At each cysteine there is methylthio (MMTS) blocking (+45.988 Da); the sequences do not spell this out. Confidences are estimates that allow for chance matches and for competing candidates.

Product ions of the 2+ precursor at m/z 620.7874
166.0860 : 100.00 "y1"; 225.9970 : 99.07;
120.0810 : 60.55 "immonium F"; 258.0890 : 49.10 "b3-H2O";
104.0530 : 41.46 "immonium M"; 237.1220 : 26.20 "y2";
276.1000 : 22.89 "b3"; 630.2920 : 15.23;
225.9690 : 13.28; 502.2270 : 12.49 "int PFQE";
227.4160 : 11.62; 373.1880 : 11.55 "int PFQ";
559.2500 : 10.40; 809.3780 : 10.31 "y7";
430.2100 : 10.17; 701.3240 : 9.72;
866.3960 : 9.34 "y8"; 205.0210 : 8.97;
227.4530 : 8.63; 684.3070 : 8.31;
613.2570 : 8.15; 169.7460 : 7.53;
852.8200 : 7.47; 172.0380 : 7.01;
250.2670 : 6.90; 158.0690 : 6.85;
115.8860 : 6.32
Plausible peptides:
#1 GSMVGPFQEAAF, probability 90%
Formula: C56H81N13O17S
Matched intensity: 58%
Cleavages seen: 5 of 11
Protein match: Peptidyl-prolyl cis-trans isomerase NIMA-interacting 4 (PIN4, Q9Y237)
Observed mass: 1239.560 Da
Order not shown by the fragments: G1-M3, P6-A10

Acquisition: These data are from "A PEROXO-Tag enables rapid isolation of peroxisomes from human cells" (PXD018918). The sample comes from Homo sapiens. Sample conditions: strain: HEK293T; material: whole-cell lysate; extract: none (whole-cell digest); pool: Control-PEROXO and HA-PEROXO cells combined, high pH fractionated. Proteolysis was carried out with trypsin. The instrument was Q Exactive HF-X.